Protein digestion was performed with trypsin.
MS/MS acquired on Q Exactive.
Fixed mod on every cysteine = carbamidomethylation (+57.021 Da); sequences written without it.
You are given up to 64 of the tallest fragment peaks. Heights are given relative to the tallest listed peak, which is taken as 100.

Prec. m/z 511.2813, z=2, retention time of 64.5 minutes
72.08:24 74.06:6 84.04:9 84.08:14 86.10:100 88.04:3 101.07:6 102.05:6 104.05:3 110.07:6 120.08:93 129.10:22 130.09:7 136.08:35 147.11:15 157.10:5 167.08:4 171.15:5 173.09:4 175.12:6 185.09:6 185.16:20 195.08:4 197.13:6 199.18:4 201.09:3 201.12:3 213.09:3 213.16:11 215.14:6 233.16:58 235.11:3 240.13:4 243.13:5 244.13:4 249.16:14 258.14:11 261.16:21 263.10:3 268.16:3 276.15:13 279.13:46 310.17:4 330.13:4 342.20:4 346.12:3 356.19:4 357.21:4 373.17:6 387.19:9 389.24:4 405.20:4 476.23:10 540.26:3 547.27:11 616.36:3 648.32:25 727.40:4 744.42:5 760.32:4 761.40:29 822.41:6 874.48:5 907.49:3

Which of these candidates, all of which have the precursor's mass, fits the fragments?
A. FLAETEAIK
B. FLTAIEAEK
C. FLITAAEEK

C fits best. Counting the matched b and y ions gives 4 for A, 6 for B and 8 for C.

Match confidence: very high, 99%
Ions assigned: 86.10 imm. L/I, 120.08 imm. F, 233.16 a(2), 761.40 y(7), 648.32 y(6), 129.10 y(1)-H2O, 261.16 b(2), 147.11 y(1), 84.08 imm. K-NH3, 276.15 y(2), 258.14 y(2)-H2O, 547.27 y(5), 476.23 y(4), 84.04 imm. E-H2O, 387.19 y(3)-H2O, 130.09 y(1)-NH3, 197.13 internal IT-H2O, 215.14 internal IT, 373.17 internal TAAE, 102.05 imm. E, 74.06 imm. T, 244.13 internal TAA, 405.20 y(3), 173.09 internal TA, 330.13 internal AEE, 357.21 internal ITAA, 201.09 internal AE